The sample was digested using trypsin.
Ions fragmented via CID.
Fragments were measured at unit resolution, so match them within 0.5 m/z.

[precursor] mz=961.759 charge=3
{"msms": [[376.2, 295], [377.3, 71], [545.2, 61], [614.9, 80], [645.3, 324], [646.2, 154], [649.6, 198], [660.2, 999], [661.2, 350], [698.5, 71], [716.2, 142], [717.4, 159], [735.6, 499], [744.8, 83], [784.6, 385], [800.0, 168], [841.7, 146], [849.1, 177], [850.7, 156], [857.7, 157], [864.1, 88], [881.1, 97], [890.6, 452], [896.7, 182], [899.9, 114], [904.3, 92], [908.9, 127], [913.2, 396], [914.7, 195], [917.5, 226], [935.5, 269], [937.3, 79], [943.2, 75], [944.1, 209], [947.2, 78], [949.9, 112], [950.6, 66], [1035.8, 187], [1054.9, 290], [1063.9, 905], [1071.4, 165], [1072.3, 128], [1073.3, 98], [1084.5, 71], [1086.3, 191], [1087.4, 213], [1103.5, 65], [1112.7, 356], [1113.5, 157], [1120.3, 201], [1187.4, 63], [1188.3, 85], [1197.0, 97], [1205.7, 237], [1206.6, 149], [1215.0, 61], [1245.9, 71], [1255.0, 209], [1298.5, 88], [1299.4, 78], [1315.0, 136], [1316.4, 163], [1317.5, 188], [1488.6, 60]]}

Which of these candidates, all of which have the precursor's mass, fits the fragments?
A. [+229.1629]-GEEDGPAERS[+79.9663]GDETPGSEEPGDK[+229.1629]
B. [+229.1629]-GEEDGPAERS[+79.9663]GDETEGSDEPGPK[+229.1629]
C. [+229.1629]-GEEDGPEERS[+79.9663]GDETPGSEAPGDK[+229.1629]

Option C, [+229.1629]-GEEDGPEERS[+79.9663]GDETPGSEAPGDK[+229.1629].

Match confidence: very high
Labelled peaks: y1 (376.2), y1 13C (377.3), b3 (545.2), b9++ (614.9), y4 (645.3), y4 13C (646.2), b4 (660.2), b4 13C (661.2), y5 or y12++ (716.2), b5 (717.4), y13++ (744.8), b12++ (784.6), b13-H3PO4++ (800.0), b13++ (849.1), b14-H3PO4++ (850.7), y15-H3PO4++ (857.7), b14-H2O++ or b14-NH3++ (890.6), b7 (943.2), y17++ or b18-H3PO4++ (1035.8), y19-H3PO4++ (1063.9), y9 (1086.3), y19-H2O++ (1103.5), y19++ (1112.7), b19++ (1120.3), y10 (1187.4), b21++ (1197.0), b22-H3PO4++ (1205.7), b22++ (1255.0), y11 (1316.4), y13 (1488.6)